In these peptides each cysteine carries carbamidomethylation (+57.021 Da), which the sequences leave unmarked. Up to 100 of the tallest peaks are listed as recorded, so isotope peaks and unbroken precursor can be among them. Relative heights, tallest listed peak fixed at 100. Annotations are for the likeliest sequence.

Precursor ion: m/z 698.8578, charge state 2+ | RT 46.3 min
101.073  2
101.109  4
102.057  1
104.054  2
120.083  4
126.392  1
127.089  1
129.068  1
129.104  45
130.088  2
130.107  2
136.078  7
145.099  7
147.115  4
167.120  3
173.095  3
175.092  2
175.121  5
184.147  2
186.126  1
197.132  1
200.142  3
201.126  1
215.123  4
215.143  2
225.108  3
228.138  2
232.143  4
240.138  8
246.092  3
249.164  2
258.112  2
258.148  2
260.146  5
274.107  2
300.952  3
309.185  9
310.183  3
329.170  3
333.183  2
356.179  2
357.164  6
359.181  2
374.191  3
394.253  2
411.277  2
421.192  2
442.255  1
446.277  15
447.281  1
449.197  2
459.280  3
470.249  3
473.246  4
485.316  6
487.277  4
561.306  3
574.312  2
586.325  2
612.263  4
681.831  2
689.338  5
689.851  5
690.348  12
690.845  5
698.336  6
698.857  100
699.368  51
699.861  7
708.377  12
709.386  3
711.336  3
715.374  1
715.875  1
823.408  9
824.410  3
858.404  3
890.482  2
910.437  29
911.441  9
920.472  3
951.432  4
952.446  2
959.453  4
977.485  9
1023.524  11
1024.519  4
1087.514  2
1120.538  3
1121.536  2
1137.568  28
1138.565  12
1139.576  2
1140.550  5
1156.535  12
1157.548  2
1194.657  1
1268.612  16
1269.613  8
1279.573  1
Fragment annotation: y1 at 175.121, y2 at 232.143, y4 at 446.277, y5 at 561.306, y6 at 708.377, y7 at 823.408, y8 at 910.437, y9 at 1023.524, y10 at 1137.568, y11 at 1268.612, b2 at 260.146, b3 at 374.191, b4 at 487.277, b5 at 574.312, b6 at 689.338, b8 at 951.432, y10-17 at 1120.538, b3-18 at 356.179, b3-17 at 357.164, b4-17 at 470.249, a1 at 101.109, a4 at 459.280, parent-18^2+ at 689.851, parent-17^2+ at 690.348, parent^2+ at 698.857, int. TL-18 at 197.132, int. NL-28 at 200.142, int. LS at 201.126, int. TL at 215.143, int. NL at 228.138, int. MN at 246.092, int. MNL at 359.181, M immonium at 104.054, F immonium at 120.083, y4 iso1 at 447.281, parent-17^2+ iso1 at 690.845, y6 iso1 at 709.386, y7 iso1 at 824.410, y8 iso1 at 911.441, y9 iso1 at 1024.519, y10-17 iso1 at 1121.536, y10 iso1 at 1138.565, y10 iso2 at 1139.576, y11 iso1 at 1269.613
ID: KMNLSDFDTLGR (secure)
Modified residues: none; Monoisotopic mass: 1395.6816 Da; Precursor mass error: +13.9 ppm; Cleavages seen: 10 of 11; From protein: DNA topoisomerase 4 subunit A (parC, A0AAW8RC34); Precursor neutral mass: 1395.701 Da; Order not fixed by the main ion series: T9-L10
Looks chimeric with: GSLYGGYNIYYK/2 at m/z 699.35, with y1 at 147.115, b3 at 258.148, y2 at 310.183, y3 at 473.246, y8 at 977.485, y9 at 1140.550

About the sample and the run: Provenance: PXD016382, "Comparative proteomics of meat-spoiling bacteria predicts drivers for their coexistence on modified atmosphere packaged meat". Sample details: material: bacterial cells; medium: meat simulation medium; time: exponential growth phase. Protease for the digest: trypsin. Fragmentation was carried out by HCD, with Q Exactive HF-X as the instrument.